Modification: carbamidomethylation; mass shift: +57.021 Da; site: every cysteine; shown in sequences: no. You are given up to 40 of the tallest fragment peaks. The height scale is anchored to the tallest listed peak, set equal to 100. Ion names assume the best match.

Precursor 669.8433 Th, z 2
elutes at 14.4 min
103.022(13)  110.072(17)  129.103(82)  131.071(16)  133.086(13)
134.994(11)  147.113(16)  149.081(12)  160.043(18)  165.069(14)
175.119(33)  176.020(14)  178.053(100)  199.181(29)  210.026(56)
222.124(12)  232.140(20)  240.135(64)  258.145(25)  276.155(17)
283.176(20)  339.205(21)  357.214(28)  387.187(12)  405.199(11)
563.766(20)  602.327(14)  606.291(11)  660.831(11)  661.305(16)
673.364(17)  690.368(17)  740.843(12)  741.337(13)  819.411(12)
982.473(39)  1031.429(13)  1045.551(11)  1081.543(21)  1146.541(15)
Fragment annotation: y1+ +K = 147.113, y2+ +E = 276.155, y3+ +E = 405.199, y6+ +ATI = 690.368, y7+ +E = 819.411, y8+ +Y = 982.473, y9+ +V = 1081.543, b2+ +EK = 258.145, b3+ +V = 357.214, y1-H2O+ = 129.103, y3-H2O+ = 387.187, b2-H2O+ = 240.135, b3-H2O+ = 339.205
Peptide: EKVYEATIEEK
Est. probability: 99%
Mods: none | Matched intensity: 40% | Backbone bonds with an ion: 7 of 10 | Source protein: Probable helicase with zinc finger domain (HELZ, P42694) | Position in protein: 552-562 | Taxon: Homo sapiens

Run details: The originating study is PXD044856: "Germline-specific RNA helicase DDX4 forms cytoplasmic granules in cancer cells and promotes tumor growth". Species: Homo sapiens. The sample: treatment: anti-DDX4 immunoprecipitation; extract: immunoprecipitate. Proteolysis was carried out with trypsin. Acquisition details: instrument LTQ Orbitrap Elite, fragmentation HCD.